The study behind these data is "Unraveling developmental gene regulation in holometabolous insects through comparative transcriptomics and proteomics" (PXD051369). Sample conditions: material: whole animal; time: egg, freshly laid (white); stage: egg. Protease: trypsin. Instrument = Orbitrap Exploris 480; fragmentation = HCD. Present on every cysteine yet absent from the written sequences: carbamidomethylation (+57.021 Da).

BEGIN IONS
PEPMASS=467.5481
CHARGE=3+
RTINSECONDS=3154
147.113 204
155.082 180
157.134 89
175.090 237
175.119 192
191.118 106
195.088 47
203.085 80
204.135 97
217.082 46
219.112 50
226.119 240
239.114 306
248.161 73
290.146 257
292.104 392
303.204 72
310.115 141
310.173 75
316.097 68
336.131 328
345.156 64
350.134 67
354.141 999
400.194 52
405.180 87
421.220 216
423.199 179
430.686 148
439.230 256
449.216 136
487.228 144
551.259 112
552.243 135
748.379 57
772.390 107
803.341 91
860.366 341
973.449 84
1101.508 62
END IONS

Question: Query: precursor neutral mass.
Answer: Multiplying (m/z − 1.00728) by 3 gives a neutral mass of 1399.622 Da.

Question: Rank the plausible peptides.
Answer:
  MAPGALGGGHFDDR - highly likely, 90%

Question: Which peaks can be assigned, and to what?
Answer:
175.09,a2
175.12,y1
203.09,b2
226.12,internal APG
290.15,y2
345.16,y5²⁺
400.19,y12³⁺
430.69,y8²⁺
487.23,y9²⁺
551.26,y11²⁺
552.24,y4
803.34,y7
860.37,y8
973.45,y9
1101.51,y11